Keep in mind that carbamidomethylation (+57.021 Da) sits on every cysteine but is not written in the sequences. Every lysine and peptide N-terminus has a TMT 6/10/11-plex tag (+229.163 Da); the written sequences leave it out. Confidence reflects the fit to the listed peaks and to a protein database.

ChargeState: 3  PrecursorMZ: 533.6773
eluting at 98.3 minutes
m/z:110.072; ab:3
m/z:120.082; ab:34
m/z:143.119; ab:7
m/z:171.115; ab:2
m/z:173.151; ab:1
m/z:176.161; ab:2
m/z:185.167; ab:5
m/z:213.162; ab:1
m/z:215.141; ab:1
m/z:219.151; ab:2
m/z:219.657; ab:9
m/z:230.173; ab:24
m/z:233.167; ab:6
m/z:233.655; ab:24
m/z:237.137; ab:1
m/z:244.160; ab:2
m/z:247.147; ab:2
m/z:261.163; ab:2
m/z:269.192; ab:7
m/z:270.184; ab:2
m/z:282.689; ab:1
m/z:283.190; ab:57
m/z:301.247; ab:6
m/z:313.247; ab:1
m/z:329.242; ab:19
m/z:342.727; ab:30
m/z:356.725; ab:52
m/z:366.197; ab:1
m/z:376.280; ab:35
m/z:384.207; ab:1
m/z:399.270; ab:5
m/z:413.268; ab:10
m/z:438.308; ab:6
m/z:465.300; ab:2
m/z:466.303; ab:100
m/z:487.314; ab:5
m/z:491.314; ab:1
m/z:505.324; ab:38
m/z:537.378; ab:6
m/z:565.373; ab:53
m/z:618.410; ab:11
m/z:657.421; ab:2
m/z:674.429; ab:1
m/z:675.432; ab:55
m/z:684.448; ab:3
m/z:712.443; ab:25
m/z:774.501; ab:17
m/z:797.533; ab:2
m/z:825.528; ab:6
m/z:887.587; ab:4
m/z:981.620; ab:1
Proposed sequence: VHVFLVGLEK
Estimated confidence: 99%
Formula: C71[13C]8H129N15[15N]2O17; Theoretical neutral mass: 1597.9961 Da; Intensity explained: 91%; Backbone bonds with an ion: 9 of 9; Protein match: 4Fe-4S ferredoxin-type domain-containing protein (Dhaf_3083, B8G045); Protein's organism: Desulfitobacterium hafniense; Residues the ladder does not order: none
Fragment matches:
376.280: y1 +K
505.324: y2 +E
618.410: y3 +L
675.432: y4 +G
774.501: y5 +V
887.587: y6 +L
329.242: b1 +V
466.303: b2 +H
233.655: b2^2
565.373: b3 +V
283.190: b3^2
712.443: b4 +F
356.725: b4^2
825.528: b5 +L
413.268: b5^2
981.620: b7 +VG
491.314: b7^2
487.314: y2-18
244.160: y2-18^2
657.421: y4-18
301.247: a1
438.308: a2
537.378: a3
684.448: a4
797.533: a5
143.119: int GL-28
171.115: int GL
185.167: int LV-28
213.162: int LV
219.151: int VF-28
233.167: int FL-28
237.137: int HV
247.147: int VF
261.163: int FL
270.184: int LVG
384.207: int HVF
110.072: imm(H)
120.082: imm(F)
230.173: whole tag

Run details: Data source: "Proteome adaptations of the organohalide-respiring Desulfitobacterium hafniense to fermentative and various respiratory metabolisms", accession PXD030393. Biological source: Desulfitobacterium hafniense DCB-2. The sample: strain: DCB-2; material: cells; extract: OFF-Gel peptide fraction; fraction: 09. Protein cleavage by trypsin. Tandem mass spectra were obtained on Orbitrap Fusion Lumos by means of HCD fragmentation.